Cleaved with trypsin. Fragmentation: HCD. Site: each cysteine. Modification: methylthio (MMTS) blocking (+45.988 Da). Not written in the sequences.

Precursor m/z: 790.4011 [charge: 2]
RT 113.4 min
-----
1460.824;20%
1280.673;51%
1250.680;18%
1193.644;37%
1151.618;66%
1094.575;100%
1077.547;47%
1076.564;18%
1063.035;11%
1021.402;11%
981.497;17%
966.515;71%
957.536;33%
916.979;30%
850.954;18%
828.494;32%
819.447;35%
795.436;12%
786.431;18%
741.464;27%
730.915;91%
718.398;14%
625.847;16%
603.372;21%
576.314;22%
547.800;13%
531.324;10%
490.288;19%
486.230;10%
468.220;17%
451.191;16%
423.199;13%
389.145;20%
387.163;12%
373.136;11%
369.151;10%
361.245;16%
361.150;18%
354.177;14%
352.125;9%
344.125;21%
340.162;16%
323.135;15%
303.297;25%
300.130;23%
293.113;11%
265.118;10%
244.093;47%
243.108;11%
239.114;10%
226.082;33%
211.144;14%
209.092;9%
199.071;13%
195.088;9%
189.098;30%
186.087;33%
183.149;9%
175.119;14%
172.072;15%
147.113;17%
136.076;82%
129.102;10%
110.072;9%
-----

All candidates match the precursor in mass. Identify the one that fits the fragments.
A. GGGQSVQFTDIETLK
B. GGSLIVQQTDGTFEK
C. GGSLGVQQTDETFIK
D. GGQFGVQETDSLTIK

Choice A (GGGQSVQFTDIETLK). A count of matched b and y ions gives 14 for A, 1 for B, 2 for C and 3 for D.

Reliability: secure, 99%
Ion assignments: y1 +K (147.113), y3 +TL (361.245), y4 +E (490.288), y5 +I (603.372), y6 +D (718.398), y7 +T (819.447), y8 +F (966.515), y9 +Q (1094.575), y10 +V (1193.644), y11 +S (1280.673), b3 +GGG (172.072), b4 +Q (300.130), b5 +S (387.163), b6 +V (486.230), y1-18 (129.102), y9-18 (1076.564), y9-17 (1077.547), b5-18 (369.151), b6-18 (468.220), int(GGQ) (243.108)